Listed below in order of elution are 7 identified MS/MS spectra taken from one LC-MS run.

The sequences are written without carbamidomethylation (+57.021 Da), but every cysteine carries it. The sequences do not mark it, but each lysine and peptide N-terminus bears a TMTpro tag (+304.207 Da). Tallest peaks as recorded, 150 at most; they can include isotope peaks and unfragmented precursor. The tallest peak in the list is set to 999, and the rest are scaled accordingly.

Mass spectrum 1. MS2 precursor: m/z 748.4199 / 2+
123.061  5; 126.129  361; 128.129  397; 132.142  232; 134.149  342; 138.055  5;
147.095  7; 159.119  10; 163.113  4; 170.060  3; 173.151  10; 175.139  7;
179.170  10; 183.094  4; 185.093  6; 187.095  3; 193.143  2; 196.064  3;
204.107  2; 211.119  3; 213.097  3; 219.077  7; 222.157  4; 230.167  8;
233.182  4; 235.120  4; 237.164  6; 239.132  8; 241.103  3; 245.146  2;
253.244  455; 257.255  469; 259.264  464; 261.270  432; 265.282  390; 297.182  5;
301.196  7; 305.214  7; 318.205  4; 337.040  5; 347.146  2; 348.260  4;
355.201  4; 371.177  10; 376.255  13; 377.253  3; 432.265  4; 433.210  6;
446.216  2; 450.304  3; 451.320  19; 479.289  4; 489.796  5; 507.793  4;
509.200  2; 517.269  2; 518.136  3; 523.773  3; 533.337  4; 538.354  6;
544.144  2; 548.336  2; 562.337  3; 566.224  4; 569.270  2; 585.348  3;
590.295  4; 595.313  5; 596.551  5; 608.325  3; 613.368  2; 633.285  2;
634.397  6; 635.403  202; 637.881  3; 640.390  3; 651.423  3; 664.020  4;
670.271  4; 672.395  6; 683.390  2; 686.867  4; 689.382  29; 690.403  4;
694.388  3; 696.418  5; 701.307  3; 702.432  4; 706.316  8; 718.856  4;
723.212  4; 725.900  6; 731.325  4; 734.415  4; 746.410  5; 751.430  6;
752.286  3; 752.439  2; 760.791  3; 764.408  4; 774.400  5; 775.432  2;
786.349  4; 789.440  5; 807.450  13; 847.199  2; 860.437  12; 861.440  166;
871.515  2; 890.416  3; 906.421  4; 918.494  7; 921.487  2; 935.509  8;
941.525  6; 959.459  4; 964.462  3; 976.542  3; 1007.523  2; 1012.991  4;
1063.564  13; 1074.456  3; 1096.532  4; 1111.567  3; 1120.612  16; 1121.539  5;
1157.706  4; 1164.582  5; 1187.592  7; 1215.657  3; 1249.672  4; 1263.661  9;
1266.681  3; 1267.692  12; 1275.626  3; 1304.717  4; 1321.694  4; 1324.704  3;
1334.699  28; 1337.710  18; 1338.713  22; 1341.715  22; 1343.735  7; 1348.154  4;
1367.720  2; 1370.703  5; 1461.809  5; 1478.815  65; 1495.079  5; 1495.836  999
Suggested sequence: AGQQGDPSK
How sure: highly likely
Assigned peaks: tag reporter = 126.129, tag reporter = 128.129, tag reporter = 132.142, tag reporter = 134.149, cleaved tag = 305.214, a1 = 348.260, b1 = 376.255, y1 = 451.320, y7-NH3^2+ = 523.773, a3 = 533.337, y2 = 538.354, y3 = 635.403, b4 = 689.382, b5 = 746.410, y5-H2O = 789.440, y5 = 807.450, b6 = 861.440, y6-NH3 = 918.494, y6 = 935.509, y7 = 1063.564, y8 = 1120.612, parent = 1495.836

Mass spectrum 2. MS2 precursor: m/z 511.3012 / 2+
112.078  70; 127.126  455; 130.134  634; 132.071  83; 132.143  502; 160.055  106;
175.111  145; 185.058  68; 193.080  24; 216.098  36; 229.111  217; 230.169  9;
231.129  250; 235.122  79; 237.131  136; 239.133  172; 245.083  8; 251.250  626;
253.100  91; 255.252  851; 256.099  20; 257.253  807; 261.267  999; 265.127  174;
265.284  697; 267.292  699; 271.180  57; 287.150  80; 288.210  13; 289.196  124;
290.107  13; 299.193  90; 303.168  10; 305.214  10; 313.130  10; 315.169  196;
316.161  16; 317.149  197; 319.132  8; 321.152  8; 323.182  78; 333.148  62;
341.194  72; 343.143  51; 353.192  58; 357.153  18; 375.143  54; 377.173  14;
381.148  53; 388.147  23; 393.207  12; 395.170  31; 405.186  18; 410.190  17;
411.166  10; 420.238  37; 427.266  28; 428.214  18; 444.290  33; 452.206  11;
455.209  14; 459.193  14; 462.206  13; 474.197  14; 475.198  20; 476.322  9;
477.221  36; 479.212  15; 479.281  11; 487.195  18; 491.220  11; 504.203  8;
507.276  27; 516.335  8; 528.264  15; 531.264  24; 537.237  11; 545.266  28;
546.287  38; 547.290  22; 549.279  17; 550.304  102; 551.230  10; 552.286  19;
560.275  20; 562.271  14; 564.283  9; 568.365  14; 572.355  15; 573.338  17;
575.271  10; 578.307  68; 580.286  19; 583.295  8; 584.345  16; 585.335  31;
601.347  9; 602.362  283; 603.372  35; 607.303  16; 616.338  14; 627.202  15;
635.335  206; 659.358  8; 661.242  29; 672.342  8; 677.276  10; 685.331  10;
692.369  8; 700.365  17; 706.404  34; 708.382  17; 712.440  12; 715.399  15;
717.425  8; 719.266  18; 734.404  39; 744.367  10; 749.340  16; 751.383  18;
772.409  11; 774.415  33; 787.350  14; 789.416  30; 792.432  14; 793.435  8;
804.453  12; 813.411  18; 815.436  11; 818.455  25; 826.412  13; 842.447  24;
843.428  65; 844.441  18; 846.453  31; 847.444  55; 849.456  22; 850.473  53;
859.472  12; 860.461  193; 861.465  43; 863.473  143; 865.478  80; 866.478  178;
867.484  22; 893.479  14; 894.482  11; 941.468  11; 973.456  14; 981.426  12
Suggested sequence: DSAGVIR
How sure: highly likely
Assigned peaks: tag reporter = 127.126, tag reporter = 130.134, tag reporter = 132.143, y2-NH3 = 271.180, cleaved tag = 305.214, b1 = 420.238, y4-NH3 = 427.266, y4 = 444.290, a2 = 479.281, b2 = 507.276, b3 = 578.307, y6-H2O = 584.345, y6-NH3 = 585.335, y6 = 602.362, b4 = 635.335, a5 = 706.404, b5 = 734.404

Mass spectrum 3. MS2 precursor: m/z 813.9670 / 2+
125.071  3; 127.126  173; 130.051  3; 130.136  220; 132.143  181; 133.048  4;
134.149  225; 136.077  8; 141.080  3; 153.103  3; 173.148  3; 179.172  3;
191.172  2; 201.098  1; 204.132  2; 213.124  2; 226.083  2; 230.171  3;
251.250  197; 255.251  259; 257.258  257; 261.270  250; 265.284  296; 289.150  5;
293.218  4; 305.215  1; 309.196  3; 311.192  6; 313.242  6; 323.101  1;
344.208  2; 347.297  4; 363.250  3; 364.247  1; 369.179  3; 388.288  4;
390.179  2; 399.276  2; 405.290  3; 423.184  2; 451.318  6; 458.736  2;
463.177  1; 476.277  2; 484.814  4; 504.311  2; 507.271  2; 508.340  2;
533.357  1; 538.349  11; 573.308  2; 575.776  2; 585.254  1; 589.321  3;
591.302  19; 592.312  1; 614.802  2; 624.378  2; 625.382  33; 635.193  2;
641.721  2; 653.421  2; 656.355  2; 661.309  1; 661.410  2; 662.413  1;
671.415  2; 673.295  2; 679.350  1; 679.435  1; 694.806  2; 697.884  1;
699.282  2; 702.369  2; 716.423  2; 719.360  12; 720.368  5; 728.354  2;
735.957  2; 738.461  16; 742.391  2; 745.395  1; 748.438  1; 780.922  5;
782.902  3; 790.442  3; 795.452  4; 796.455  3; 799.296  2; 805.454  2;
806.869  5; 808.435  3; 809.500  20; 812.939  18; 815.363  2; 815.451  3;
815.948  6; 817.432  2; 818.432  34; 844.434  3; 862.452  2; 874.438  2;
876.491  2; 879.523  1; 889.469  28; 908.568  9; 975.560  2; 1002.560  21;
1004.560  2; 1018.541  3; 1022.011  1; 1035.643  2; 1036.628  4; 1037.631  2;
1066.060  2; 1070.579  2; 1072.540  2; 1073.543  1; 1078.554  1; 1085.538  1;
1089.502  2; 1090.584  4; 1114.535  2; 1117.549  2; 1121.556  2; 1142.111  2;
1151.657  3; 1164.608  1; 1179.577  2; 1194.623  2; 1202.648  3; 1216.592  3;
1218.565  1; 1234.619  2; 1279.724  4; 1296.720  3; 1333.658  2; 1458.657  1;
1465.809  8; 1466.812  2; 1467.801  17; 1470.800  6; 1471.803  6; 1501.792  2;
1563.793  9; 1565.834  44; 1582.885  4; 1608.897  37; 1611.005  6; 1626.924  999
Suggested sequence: GNDQVAISSK
How sure: highly likely
Assigned peaks: tag reporter = 127.126, tag reporter = 130.136, tag reporter = 132.143, tag reporter = 134.149, cleaved tag = 305.215, y1 = 451.318, b2 = 476.277, y2 = 538.349, b3 = 591.302, y3 = 625.382, b4 = 719.360, b4 M+1 = 720.368, y4 = 738.461, parent-NH3^2+ = 805.454, y5 = 809.500, b5 = 818.432, b6 = 889.469, y6 = 908.568, b7 = 1002.560, y7 = 1036.628, y7 M+1 = 1037.631, b8-NH3 = 1072.540, b8-NH3 M+1 = 1073.543, y8 = 1151.657, parent = 1626.924

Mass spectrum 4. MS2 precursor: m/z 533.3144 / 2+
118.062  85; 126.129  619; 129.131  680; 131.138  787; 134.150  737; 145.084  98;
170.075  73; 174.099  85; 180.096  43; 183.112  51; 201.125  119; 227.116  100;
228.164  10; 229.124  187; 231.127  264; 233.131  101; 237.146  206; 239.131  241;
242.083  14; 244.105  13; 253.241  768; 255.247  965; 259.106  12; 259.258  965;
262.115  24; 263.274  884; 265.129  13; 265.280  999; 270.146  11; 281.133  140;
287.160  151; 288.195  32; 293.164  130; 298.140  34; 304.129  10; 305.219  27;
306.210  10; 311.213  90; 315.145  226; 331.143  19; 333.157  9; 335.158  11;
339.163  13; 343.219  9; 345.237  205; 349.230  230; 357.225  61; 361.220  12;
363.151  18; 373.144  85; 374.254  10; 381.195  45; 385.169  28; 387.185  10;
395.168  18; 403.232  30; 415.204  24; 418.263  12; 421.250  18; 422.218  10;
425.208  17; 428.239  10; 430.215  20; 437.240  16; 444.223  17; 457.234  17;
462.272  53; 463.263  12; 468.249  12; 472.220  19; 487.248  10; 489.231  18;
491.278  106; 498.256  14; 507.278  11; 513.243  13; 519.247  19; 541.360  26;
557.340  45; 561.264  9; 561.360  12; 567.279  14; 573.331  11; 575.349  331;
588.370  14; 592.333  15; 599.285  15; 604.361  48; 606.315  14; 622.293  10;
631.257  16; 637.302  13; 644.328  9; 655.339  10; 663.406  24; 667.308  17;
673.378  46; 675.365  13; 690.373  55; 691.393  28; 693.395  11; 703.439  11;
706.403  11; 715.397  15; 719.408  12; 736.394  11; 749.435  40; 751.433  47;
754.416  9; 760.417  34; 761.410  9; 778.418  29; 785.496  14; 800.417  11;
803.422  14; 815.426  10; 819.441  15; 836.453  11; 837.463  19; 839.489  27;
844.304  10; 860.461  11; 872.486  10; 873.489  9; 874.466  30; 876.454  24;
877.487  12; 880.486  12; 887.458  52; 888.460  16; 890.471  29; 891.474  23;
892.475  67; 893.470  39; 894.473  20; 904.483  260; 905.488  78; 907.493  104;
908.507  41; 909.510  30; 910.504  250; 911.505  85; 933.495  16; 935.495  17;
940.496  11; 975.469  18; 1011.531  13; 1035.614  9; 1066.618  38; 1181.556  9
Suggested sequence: ADLSSLR
How sure: highly likely
Assigned peaks: tag reporter = 126.129, tag reporter = 129.131, tag reporter = 131.138, tag reporter = 134.150, y3-H2O = 357.225, b2 = 491.278, y5-H2O = 557.340, y5 = 575.349, b3 = 604.361, b4-H2O = 673.378, y6 = 690.373, b4 = 691.393, b5-H2O = 760.417, b5 = 778.418

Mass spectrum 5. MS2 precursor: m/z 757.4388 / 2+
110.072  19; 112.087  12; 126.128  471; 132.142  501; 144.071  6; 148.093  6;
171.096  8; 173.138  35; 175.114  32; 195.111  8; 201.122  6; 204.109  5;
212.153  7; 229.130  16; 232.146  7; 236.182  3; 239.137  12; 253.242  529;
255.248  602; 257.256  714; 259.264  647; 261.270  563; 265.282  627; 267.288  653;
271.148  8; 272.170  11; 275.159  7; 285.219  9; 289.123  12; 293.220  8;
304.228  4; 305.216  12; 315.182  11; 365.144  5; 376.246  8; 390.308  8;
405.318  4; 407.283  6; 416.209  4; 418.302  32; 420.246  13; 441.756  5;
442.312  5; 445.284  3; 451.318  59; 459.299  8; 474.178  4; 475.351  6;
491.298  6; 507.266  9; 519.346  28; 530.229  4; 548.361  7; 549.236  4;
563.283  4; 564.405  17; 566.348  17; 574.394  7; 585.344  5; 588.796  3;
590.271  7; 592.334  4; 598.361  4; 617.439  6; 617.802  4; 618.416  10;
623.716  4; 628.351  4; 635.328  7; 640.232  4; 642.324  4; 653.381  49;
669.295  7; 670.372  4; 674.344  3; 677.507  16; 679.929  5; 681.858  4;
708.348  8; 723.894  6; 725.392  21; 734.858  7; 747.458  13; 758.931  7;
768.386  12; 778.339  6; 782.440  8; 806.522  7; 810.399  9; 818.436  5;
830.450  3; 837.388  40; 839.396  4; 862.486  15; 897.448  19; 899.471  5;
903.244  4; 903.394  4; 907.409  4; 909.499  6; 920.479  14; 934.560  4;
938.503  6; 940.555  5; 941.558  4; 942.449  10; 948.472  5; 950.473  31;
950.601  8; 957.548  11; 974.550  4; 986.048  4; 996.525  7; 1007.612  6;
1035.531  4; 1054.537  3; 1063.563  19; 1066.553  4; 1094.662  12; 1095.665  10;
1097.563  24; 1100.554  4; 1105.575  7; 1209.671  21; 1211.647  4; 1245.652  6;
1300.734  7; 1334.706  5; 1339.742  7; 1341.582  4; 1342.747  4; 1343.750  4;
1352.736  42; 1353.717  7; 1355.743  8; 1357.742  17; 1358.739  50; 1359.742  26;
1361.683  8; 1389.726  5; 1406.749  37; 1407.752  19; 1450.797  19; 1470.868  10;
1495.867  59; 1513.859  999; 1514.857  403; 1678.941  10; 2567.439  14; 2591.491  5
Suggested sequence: DSGGSEILK
How sure: highly likely
Assigned peaks: tag reporter = 126.128, tag reporter = 132.142, cleaved tag = 305.216, b1 = 420.246, y1 = 451.318, b2 = 507.266, y2 = 564.405, b5 = 708.348, y4 = 806.522, b6 = 837.388, b7 = 950.473, y6 = 950.601, y7 = 1007.612, b8 = 1063.563

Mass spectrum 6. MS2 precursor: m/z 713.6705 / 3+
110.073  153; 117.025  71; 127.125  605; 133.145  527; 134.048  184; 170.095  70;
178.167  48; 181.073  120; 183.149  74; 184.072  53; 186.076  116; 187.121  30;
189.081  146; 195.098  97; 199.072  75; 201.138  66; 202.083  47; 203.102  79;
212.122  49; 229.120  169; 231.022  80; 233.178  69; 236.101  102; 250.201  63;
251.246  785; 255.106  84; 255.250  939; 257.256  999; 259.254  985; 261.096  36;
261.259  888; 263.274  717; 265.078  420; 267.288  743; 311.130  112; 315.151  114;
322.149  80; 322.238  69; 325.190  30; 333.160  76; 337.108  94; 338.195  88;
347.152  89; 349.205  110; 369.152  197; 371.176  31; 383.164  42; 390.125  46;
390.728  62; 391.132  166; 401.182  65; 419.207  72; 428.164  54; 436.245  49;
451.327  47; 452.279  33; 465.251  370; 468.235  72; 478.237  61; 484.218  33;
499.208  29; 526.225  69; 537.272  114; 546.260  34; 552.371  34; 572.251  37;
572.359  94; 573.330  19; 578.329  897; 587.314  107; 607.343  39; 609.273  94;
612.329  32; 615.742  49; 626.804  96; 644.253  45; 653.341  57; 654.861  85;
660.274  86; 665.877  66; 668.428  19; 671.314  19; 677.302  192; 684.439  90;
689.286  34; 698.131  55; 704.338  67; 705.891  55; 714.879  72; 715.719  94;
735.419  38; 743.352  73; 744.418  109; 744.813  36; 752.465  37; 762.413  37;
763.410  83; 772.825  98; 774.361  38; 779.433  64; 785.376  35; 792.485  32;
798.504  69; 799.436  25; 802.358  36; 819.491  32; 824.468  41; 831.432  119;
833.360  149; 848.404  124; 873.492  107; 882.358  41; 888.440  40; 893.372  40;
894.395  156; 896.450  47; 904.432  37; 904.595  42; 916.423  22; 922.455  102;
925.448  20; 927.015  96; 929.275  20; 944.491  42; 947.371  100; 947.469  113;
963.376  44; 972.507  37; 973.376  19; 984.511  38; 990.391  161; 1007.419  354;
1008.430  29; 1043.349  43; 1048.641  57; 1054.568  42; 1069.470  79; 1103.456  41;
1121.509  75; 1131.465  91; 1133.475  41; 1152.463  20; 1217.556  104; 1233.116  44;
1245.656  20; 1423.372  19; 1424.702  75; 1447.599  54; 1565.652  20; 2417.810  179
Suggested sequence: CIPSCPLNSECVENR
How sure: highly likely
Assigned peaks: tag reporter = 127.125, tag reporter = 133.145, y3-NH3 = 401.182, b2 = 578.329, y5-NH3 = 660.274, y5 = 677.302, b4 = 762.413, y13-NH3^2+ = 772.825, y7 = 893.372, b5-H2O = 904.432, y8-NH3 = 990.391, y8 = 1007.419, y8 M+1 = 1008.430, y10 = 1217.556, y12-NH3 = 1447.599

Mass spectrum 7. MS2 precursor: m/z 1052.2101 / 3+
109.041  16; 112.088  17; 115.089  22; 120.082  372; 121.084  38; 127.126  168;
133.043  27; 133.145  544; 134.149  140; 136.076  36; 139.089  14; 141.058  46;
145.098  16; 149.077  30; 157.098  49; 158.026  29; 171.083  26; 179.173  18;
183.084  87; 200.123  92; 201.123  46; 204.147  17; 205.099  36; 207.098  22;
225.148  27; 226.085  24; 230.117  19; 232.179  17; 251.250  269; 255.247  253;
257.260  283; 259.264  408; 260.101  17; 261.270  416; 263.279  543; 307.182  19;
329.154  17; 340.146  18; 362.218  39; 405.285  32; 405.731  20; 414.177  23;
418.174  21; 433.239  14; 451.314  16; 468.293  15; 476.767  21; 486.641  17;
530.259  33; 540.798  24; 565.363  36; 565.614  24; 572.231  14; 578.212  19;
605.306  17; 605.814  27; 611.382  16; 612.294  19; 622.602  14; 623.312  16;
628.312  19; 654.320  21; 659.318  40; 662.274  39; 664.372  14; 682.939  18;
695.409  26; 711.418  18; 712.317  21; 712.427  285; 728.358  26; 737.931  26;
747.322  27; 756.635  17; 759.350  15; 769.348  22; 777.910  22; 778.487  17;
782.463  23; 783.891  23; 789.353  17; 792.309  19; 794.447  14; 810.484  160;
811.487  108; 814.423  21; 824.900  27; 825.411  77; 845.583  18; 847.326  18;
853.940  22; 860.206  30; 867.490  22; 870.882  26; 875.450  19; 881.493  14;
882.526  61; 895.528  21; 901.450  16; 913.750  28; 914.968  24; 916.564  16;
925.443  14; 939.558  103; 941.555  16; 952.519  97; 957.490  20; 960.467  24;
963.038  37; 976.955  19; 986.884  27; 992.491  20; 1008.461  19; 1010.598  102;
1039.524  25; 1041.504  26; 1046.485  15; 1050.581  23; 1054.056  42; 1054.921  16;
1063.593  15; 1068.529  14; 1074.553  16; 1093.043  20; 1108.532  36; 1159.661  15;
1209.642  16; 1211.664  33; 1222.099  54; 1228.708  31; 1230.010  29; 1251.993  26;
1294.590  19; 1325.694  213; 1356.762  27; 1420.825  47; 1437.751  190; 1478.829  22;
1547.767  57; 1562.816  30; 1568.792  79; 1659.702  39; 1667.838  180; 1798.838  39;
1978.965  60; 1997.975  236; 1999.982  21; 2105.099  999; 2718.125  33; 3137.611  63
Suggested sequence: VCVFAAQEDLETMQAFAQVFNK
How sure: highly likely
Assigned peaks: Imm-F = 120.082, Imm-F M+1 = 121.084, tag reporter = 127.126, Imm-C(cam) = 133.043, tag reporter = 133.145, tag reporter = 134.149, y1 = 451.314, y2 = 565.363, y3-NH3 = 695.409, y3 = 712.427, b5 = 881.493, y5 = 939.558, b6 = 952.519, y6 = 1010.598, y16-H2O^2+ = 1093.043, b8 = 1209.642, y8-NH3 = 1211.664, y8 = 1228.708, y9 = 1356.762, b10 = 1437.751, b12 = 1667.838, b13 = 1798.838, b15 = 1997.975

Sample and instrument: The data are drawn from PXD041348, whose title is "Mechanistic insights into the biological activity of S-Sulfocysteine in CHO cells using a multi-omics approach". The sample analysed here came from Cricetulus griseus. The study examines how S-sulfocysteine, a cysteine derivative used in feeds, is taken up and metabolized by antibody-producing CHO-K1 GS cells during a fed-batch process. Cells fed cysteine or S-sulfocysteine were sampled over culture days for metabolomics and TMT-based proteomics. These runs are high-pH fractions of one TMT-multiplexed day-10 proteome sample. Conditions of this sample: run type: fraction series; strain: CHO-K1 GS; material: cells; extract: tryptic peptides, high pH reversed-phase fraction; fraction: fraction 2. Protein cleavage by trypsin. Source instrument: timsTOF Pro.